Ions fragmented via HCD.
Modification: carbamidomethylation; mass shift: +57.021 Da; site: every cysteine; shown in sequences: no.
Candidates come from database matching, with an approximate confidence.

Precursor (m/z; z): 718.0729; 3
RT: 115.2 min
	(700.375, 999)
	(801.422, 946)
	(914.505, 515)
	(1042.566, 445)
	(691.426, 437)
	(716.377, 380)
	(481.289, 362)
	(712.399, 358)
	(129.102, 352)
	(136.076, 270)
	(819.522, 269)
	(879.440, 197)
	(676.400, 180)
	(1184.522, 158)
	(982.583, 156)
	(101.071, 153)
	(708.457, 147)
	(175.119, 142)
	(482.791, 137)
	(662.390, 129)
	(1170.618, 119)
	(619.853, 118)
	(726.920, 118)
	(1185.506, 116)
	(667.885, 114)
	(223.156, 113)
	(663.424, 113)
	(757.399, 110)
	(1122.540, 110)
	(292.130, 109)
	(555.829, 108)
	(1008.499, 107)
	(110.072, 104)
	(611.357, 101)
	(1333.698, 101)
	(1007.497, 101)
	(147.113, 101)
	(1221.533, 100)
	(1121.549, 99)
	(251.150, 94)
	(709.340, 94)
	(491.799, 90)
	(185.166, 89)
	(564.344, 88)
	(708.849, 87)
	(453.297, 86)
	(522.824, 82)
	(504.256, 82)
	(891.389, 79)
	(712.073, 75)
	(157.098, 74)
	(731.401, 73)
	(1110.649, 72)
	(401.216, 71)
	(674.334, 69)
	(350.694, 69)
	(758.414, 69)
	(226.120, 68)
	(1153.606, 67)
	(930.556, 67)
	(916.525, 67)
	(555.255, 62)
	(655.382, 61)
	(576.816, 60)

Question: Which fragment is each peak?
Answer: [(101.07, "immonium Q"), (136.08, "immonium Y"), (175.12, "y1"), (226.12, "int(PQ)"), (292.13, "int(YQ)"), (350.69, "y6^2"), (401.22, "y7^2"), (453.30, "a4"), (481.29, "b4"), (482.79, "b8-18^2"), (491.80, "b8^2"), (504.26, "y4"), (555.83, "b9^2"), (576.82, "y10-18^2"), (619.85, "b10^2"), (663.42, "int(PQVPIK)"), (667.89, "b11-17^2"), (676.40, "b11^2"), (691.43, "b6"), (700.38, "y6"), (712.07, "prec-18^3"), (712.40, "prec-17^3"), (726.92, "b12^2"), (731.40, "y12^2"), (801.42, "y7"), (819.52, "b7"), (914.51, "y8"), (982.58, "b8"), (1042.57, "y9"), (1110.65, "b9"), (1153.61, "y10-17"), (1170.62, "y10"), (1333.70, "y11")]

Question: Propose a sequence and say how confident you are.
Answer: RPQVPIKYQQITPVNQSR
How sure: very strong
Lower-ranked matches: none